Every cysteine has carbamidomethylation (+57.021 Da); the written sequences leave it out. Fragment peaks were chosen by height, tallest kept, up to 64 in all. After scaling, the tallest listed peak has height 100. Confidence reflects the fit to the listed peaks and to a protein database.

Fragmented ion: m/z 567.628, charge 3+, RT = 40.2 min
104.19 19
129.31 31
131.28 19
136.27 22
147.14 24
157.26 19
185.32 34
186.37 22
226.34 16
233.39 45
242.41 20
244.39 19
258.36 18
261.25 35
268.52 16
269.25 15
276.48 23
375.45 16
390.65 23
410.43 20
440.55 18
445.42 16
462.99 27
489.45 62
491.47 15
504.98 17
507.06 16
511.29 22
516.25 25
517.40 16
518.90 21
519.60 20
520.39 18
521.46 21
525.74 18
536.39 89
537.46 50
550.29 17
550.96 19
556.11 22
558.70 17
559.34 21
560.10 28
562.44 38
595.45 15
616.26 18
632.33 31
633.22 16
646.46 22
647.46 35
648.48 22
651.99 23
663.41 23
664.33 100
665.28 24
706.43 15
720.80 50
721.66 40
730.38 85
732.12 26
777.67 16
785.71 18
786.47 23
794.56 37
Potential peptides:
  QLKPMEINPEM[Oxidation]LNK, 0.30
  QLKPM[Oxidation]EINPEMLNK, 0.15
  something unlisted, 0.55
These differ only in where the modification sits.
Measured neutral mass: 1699.862 Da
What each peak is for the leading candidate: immonium M (104.19), y2^2 (131.28), y1 (147.14), y2 (261.25), y4 (521.46), b11^2 (664.33), b12^2 (720.80), y12^2 (730.38)

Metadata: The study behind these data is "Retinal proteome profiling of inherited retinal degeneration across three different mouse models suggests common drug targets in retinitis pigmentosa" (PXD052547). Organism: Mus musculus. The study profiles the retinal proteome of three inherited retinal degeneration mouse models (rd10, RhoP23H/WT and Rpe65 knockout) against age- and sex-matched wild-type mice to find shared disease pathways and drug targets in retinitis pigmentosa. Cohorts were raised at two institutions and measured in three facilities with data-dependent or data-independent acquisition. The runs here are P23H heterozygous retinas from one data-dependent acquisition cohort. Recorded for this sample: material: retina; genotype: RhoP23H/WT heterozygous; health: retinitis pigmentosa model (autosomal dominant). The proteins underwent trypsin digestion. Spectra from Orbitrap Fusion Lumos, fragmentation method HCD. Expect fragment mass errors of up to 0.5 m/z.